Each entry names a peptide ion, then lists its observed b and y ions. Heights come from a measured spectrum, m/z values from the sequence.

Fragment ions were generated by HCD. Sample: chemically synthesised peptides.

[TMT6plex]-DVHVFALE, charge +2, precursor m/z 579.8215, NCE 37
m=148.060;h=7 <y1>
m=261.145;h=14 <y2>
m=340.700;h=100 <b4++>
m=345.197;h=11 <b1>
m=414.234;h=54 <b5++>
m=444.266;h=34 <b2>
m=449.753;h=34 <b6++>
m=581.324;h=94 <b3>
m=680.393;h=21 <b4>
m=827.461;h=7 <b5>
m=898.498;h=4 <b6>

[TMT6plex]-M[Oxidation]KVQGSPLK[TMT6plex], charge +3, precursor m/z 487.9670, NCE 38
m=253.154;h=7 <b2++>
m=293.710;h=26 <y3++>
m=302.688;h=26 <b3++>
m=366.717;h=4 <b4++>
m=376.276;h=85 <y1>
m=489.360;h=46 <y2>
m=505.301;h=53 <b2>
m=586.413;h=100 <y3>
m=604.369;h=19 <b3>
m=673.445;h=13 <y4>
m=730.466;h=35 <y5>
m=858.525;h=8 <y6>

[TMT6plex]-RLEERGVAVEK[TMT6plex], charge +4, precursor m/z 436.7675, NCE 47
m=193.639;h=16 <b1++>
m=305.185;h=25 <b5+++>
m=314.703;h=18 <b3++>
m=324.193;h=14 <b6+++>
m=357.215;h=10 <b7+++>
m=376.276;h=100 <y1>
m=379.224;h=18 <b4++>
m=380.894;h=4 <b8+++>
m=386.271;h=12 <b1>
m=456.931;h=4 <b10+++>
m=457.274;h=14 <b5++>
m=485.785;h=16 <b6++>
m=499.355;h=2 <b2>
m=505.318;h=96 <y2>
m=535.319;h=24 <b7++>
m=558.832;h=3 <y8++>
m=570.838;h=16 <b8++>
m=604.387;h=14 <y3>
m=620.372;h=3 <b9++>
m=628.398;h=10 <b3>
m=675.424;h=7 <y4>
m=679.896;h=3 <y10++>
m=684.893;h=4 <b10++>
m=757.441;h=12 <b4>

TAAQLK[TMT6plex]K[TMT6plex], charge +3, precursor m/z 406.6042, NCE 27
m=173.092;h=22 <b2>
m=244.129;h=4 <b3>
m=367.270;h=26 <y2++>
m=372.188;h=2 <b4>
m=376.276;h=12 <y1>
m=423.812;h=51 <y3++>
m=487.842;h=44 <y4++>
m=523.360;h=100 <y5++>
m=558.879;h=9 <y6++>

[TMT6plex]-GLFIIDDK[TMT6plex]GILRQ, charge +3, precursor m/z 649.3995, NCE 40
m=147.076;h=12 <y1>
m=287.192;h=30 <b1>
m=303.178;h=10 <y2>
m=400.276;h=52 <b2>
m=416.262;h=9 <y3>
m=472.316;h=100 <y6++>
m=529.830;h=73 <y7++>
m=547.344;h=94 <b3>
m=586.367;h=16 <y5>
m=587.343;h=8 <y8++>
m=643.885;h=7 <y9++>
m=660.428;h=68 <b4>
m=680.916;h=15 <b8++>
m=700.427;h=15 <y10++>
m=709.426;h=60 <b9++>
m=765.968;h=28 <b10++>
m=773.512;h=16 <b5>
m=773.961;h=15 <y11++>
m=822.510;h=19 <b11++>
m=830.503;h=14 <y12++>
m=888.539;h=44 <b6>
m=943.625;h=12 <y6>
m=1003.566;h=37 <b7>
m=1058.652;h=7 <y7>
m=1173.679;h=9 <y8>
m=1286.763;h=9 <y9>
m=1399.847;h=4 <y10>

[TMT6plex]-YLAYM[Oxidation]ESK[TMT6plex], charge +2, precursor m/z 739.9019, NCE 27
m=376.276;h=24 <y1>
m=393.234;h=100 <b1>
m=463.308;h=56 <y2>
m=506.318;h=87 <b2>
m=577.355;h=90 <b3>
m=592.350;h=26 <y3>
m=887.453;h=11 <b5>
m=902.449;h=33 <y5>
m=973.486;h=45 <y6>
m=1016.496;h=21 <b6>
m=1086.570;h=32 <y7>

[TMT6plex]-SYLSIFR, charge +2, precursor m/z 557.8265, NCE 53
m=175.119;h=85 <y1>
m=317.202;h=80 <b1>
m=322.187;h=13 <y2>
m=435.271;h=5 <y3>
m=480.266;h=100 <b2>
m=522.303;h=5 <y4>
m=593.350;h=47 <b3>
m=635.388;h=2 <y5>
m=680.382;h=20 <b4>
m=798.451;h=1 <y6>

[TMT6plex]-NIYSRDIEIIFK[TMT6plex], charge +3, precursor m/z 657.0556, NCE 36
m=376.276;h=100 <y1>
m=457.297;h=20 <b2>
m=489.764;h=60 <b6++>
m=523.344;h=100 <y2>
m=610.827;h=100 <b8++>
m=620.361;h=20 <b3>
m=636.428;h=100 <y3>
m=667.369;h=60 <b9++>
m=723.911;h=40 <b10++>
m=749.512;h=40 <y4>
m=756.935;h=20 <y10++>
m=813.477;h=20 <y11++>
m=878.555;h=20 <y5>
m=991.639;h=20 <y6>
m=1220.647;h=20 <b8>

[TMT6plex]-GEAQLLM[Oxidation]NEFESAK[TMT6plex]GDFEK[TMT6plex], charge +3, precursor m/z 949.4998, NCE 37
m=287.192;h=13 <b1>
m=376.276;h=70 <y1>
m=416.234;h=52 <b2>
m=487.271;h=39 <b3>
m=505.318;h=13 <y2>
m=591.350;h=13 <y6++>
m=615.330;h=100 <b4>
m=626.869;h=17 <y7++>
m=652.387;h=70 <y3>
m=670.385;h=39 <y8++>
m=728.414;h=78 <b5>
m=734.906;h=9 <y9++>
m=767.414;h=9 <y4>
m=808.440;h=17 <y10++>
m=824.435;h=43 <y5>
m=841.498;h=57 <b6>
m=872.962;h=9 <y11++>
m=929.983;h=9 <y12++>
m=1181.693;h=9 <y6>
m=1252.730;h=4 <y7>
m=1339.762;h=9 <y8>

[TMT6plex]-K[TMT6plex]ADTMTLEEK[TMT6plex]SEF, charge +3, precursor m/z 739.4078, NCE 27
m=166.086;h=1 <y1>
m=294.218;h=1 <b1++>
m=329.736;h=1 <b2++>
m=382.161;h=1 <y3>
m=387.250;h=6 <b3++>
m=437.774;h=1 <b4++>
m=503.294;h=1 <b5++>
m=553.818;h=2 <b6++>
m=587.428;h=1 <b1>
m=610.360;h=1 <b7++>
m=674.881;h=2 <b8++>
m=739.402;h=100 <b9++>
m=773.492;h=1 <b3>
m=868.461;h=1 <y5>
m=874.540;h=1 <b4>
m=918.031;h=1 <b10++>
m=997.504;h=1 <y6>
m=1005.580;h=1 <b5>
m=1026.068;h=1 <b12++>
m=1106.628;h=1 <b6>
m=1110.588;h=1 <y7>
m=1211.636;h=1 <y8>
m=1342.676;h=1 <y9>
m=1443.724;h=1 <y10>